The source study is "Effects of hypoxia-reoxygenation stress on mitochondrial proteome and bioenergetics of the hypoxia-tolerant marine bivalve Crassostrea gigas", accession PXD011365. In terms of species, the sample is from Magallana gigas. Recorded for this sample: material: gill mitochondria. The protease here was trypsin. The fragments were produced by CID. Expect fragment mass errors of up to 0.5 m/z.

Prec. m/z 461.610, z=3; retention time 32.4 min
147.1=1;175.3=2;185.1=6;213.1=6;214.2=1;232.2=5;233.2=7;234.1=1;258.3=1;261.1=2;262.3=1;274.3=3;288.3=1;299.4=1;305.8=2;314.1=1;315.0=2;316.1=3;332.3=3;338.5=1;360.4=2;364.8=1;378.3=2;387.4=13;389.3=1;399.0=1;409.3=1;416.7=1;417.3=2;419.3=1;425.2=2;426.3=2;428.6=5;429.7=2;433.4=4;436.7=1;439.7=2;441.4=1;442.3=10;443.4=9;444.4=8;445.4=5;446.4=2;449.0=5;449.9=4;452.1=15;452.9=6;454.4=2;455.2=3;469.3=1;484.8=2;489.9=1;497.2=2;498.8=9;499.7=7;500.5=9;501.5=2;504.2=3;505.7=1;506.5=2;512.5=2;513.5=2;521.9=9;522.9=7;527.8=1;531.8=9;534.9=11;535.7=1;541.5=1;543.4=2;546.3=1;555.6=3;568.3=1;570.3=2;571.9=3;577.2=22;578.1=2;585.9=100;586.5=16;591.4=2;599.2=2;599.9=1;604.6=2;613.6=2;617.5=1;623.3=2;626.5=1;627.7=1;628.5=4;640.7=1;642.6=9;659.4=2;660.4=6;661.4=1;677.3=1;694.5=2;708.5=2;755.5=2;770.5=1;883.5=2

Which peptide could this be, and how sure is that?
VIQREEQILVR [0.99]

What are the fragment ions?
ion	m/z
y2	274.3
y5(2+)	315.0
b6(2+)	378.3
y3	387.4
b7(2+)	442.3
b8(2+)	498.8
y4	500.5
y4 13C	501.5
y8(2+)	521.9
b9(2+)	555.6
y9-H2O(2+) or y9-NH3(2+)	577.2
y9(2+)	585.9
y5	628.5
y10(2+)	642.6

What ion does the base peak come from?
Identity of m/z 585.9: y9(2+) - the last 9 residues (QREEQILVR), charge 2+.

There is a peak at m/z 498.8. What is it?
The ion at m/z 498.8 is b8(2+), corresponding to the first 8 residues (VIQREEQI), charge 2+.